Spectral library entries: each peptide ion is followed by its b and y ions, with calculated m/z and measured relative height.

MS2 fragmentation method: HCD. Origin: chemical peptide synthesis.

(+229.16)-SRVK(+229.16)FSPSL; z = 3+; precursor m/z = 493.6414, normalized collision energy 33
```text
132.102 / 400 (y(1))
219.134 / 300 (y(2))
237.155 / 200 (b(2)^2)
316.187 / 999 (y(3))
403.219 / 200 (y(4))
582.369 / 400 (b(6)^2)
674.411 / 599 (b(8)^2)
```

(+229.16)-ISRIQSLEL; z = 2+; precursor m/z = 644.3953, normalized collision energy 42
```text
132.102 / 578 (y(1))
261.145 / 237 (y(2))
343.254 / 999 (b(1))
350.239 / 237 (b(4)^2)
374.229 / 53 (y(3))
414.269 / 578 (b(5)^2)
430.286 / 368 (b(2))
457.785 / 999 (b(6)^2)
514.327 / 552 (b(7)^2)
578.848 / 920 (b(8)^2)
586.387 / 210 (b(3))
589.319 / 53 (y(5))
699.471 / 289 (b(4))
827.530 / 131 (b(5))
858.504 / 53 (y(7))
914.562 / 158 (b(6))
945.536 / 500 (y(8))
1027.646 / 79 (b(7))
1156.689 / 53 (b(8))
```

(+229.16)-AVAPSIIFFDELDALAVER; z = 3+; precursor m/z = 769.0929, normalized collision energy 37
```text
175.119 / 230 (y(1))
301.207 / 60 (b(1))
304.162 / 100 (y(2))
400.276 / 140 (b(2))
403.230 / 110 (y(3))
471.313 / 300 (b(3))
474.267 / 250 (y(4))
587.351 / 150 (y(5))
655.398 / 400 (b(5))
658.388 / 390 (y(6))
768.482 / 999 (b(6))
773.415 / 320 (y(7))
881.566 / 480 (b(7))
886.499 / 220 (y(8))
1015.542 / 190 (y(9))
1028.634 / 130 (b(8))
1130.569 / 300 (y(10))
1277.637 / 180 (y(11))
1424.706 / 110 (y(12))
```

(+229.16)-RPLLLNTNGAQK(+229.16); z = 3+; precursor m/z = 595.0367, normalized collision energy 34
```text
193.639 / 30 (b(1)^2)
252.671 / 110 (y(2)^2)
298.708 / 50 (b(3)^2)
355.250 / 200 (b(4)^2)
373.722 / 30 (y(5)^2)
376.276 / 819 (y(1))
386.271 / 210 (b(1))
411.792 / 320 (b(5)^2)
424.245 / 30 (y(6)^2)
468.813 / 639 (b(6)^2)
483.324 / 40 (b(2))
504.334 / 969 (y(2))
519.337 / 460 (b(7)^2)
575.371 / 500 (y(3))
576.359 / 819 (b(8)^2)
604.869 / 829 (b(9)^2)
632.393 / 999 (y(4))
640.388 / 430 (b(10)^2)
699.419 / 30 (y(11)^2)
704.417 / 200 (b(11)^2)
709.492 / 150 (b(4))
746.436 / 470 (y(5))
822.576 / 170 (b(5))
847.484 / 190 (y(6))
936.619 / 200 (b(6))
961.526 / 100 (y(7))
1037.667 / 60 (b(7))
1074.610 / 50 (y(8))
1151.710 / 70 (b(8))
1208.731 / 40 (b(9))
1279.768 / 50 (b(10))
```

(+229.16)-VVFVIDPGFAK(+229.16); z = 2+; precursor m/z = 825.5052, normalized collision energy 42
```text
329.239 / 999 (b(1))
376.276 / 320 (y(1))
428.307 / 589 (b(2))
447.313 / 180 (y(2))
575.375 / 450 (b(3))
594.381 / 60 (y(3))
651.403 / 60 (y(4))
674.444 / 180 (b(4))
748.456 / 619 (y(5))
787.528 / 40 (b(5))
863.482 / 40 (y(6))
902.555 / 120 (b(6))
976.567 / 20 (y(7))
1075.635 / 10 (y(8))
```